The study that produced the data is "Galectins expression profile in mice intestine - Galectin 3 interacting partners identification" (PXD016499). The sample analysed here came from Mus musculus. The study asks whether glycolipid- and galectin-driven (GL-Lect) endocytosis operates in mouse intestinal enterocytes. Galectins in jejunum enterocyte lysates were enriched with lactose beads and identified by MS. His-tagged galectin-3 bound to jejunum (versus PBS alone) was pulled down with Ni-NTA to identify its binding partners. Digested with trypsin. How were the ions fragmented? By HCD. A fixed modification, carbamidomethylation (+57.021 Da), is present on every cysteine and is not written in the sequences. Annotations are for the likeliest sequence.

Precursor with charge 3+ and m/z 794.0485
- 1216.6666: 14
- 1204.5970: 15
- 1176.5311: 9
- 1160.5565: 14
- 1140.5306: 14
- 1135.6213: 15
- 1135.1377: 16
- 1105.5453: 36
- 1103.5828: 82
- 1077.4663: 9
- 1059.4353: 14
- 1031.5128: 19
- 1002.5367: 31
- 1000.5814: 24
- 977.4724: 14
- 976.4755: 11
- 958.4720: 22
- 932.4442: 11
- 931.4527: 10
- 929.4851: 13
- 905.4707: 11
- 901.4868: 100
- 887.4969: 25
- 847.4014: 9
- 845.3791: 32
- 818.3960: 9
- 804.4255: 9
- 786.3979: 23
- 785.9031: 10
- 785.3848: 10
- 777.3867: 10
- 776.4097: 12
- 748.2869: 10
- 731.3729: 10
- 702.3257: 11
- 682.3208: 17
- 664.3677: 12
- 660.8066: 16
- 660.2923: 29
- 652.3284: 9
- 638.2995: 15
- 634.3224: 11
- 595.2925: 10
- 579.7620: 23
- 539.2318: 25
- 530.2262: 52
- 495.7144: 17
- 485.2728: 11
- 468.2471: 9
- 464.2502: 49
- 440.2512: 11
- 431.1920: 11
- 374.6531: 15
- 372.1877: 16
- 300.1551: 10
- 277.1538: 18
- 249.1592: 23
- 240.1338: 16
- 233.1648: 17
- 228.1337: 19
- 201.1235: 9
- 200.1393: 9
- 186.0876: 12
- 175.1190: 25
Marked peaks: 464.2502 = y4; 595.2925 = y5; 682.3208 = y6; 845.3791 = y7; 958.4720 = y8; 1105.5453 = y9; 1204.5970 = y10; 652.3284 = y11^2; 748.2869 = b7; 374.6531 = b7^2; 431.1920 = b8^2; 495.7144 = b9^2; 1077.4663 = b10; 539.2318 = b10^2; 1176.5311 = b11; 638.2995 = b12^2; 1059.4353 = b10-H2O; 530.2262 = b10-H2O^2; 579.7620 = b11-H2O^2; 300.1551 = internal DAL
Best hit: HTHEGDALESVVFIYSMPGYK
P(correct): 99%
Mods: none; Chemical formula: C108H158N26O33S; Calculated mass: 2379.1205 Da; Share of listed intensity explained: 33%; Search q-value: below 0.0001; Protein's organism: Mus musculus